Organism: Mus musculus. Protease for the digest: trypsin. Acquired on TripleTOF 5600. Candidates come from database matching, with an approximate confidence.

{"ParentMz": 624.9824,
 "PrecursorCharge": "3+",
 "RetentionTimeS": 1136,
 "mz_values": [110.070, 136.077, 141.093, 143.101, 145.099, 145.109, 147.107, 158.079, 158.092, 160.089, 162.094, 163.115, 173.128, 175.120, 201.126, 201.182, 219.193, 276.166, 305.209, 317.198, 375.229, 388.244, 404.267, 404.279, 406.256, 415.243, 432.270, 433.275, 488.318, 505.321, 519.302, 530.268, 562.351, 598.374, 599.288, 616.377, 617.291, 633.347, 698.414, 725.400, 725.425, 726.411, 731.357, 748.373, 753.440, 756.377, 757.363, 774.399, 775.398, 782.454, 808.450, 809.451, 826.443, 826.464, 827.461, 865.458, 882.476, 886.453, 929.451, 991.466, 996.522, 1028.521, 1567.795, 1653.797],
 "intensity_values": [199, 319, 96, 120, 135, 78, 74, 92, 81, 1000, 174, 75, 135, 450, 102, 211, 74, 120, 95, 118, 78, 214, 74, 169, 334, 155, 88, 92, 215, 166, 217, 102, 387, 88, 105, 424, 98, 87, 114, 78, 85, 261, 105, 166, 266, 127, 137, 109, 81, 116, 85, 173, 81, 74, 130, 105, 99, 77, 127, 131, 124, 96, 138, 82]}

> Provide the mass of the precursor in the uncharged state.
In daltons, 1871.925, from (m/z − 1.00728) × 3.

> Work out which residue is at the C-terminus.
R (arginine).

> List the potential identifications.
  (+304.21)-VDNDENEHQLSLR	secure, 99%

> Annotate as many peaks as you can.
110.07 H immonium; 158.09 y1-NH3; 175.12 y1; 305.21 tag ion; 375.23 y3; 404.28 b1; 488.32 y4; 519.30 b2; 598.37 y5-H2O; 616.38 y5; 633.35 b3; 731.36 b4-NH3; 748.37 b4; 753.44 y6; 865.46 y7-NH3; 882.48 y7; 991.47 b6; 996.52 y8

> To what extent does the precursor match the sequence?
-1.4 ppm, based on a calculated m/z of 624.9833.

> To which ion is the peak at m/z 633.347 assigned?
Assignment for m/z 633.347: b3, i.e. the first 3 residues (VDN), charge 1+.

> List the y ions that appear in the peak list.
y1, y3, y4, y5, y6, y7 and y8.